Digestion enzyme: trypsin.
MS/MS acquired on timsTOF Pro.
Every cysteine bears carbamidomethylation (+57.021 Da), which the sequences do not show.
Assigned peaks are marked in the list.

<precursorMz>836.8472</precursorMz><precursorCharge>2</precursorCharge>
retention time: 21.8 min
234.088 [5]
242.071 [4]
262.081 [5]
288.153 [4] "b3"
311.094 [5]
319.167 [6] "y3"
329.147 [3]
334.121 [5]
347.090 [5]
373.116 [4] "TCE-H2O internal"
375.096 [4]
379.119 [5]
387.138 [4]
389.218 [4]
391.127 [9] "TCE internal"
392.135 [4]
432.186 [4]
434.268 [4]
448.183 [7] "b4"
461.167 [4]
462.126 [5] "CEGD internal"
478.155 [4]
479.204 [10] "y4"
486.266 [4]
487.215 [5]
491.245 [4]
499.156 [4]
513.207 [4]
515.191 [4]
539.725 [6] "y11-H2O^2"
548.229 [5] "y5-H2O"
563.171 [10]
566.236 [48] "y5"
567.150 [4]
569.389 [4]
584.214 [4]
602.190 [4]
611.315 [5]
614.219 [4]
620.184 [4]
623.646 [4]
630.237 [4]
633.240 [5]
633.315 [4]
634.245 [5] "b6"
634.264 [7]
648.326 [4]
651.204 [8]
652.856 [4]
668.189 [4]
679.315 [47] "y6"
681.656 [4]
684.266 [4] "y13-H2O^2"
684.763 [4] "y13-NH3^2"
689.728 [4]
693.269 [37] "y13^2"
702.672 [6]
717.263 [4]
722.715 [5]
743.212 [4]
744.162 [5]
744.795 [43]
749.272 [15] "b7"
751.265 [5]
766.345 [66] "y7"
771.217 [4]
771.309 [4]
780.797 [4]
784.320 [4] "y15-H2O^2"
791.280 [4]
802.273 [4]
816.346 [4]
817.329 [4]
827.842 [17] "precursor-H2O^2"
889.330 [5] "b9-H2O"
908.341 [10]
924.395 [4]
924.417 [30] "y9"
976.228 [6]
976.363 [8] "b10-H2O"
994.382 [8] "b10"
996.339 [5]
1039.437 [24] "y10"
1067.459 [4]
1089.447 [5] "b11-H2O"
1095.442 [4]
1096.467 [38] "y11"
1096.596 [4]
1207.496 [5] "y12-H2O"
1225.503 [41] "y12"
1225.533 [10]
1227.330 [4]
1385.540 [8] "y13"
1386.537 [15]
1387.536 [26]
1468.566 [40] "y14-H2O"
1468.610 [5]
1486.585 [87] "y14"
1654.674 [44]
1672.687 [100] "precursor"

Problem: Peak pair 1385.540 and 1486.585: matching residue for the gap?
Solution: The match is threonine (T): gap 101.045, residue mass 101.048.

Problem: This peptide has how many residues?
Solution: Number of residues: 16.

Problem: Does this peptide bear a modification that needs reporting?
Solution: None.

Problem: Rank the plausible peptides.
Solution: SVTCEGDSASLSCGSR, probability 0.99

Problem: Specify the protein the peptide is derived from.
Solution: Rhamnose-binding lectin (LOC113040883, A0A6P6JAL9, Carassius auratus), residues 279 to 294; number of other genes with the same peptide: 2.

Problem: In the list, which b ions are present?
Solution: b3, b4, b6, b7 and b10.

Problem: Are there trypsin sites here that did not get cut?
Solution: The peptide contains none.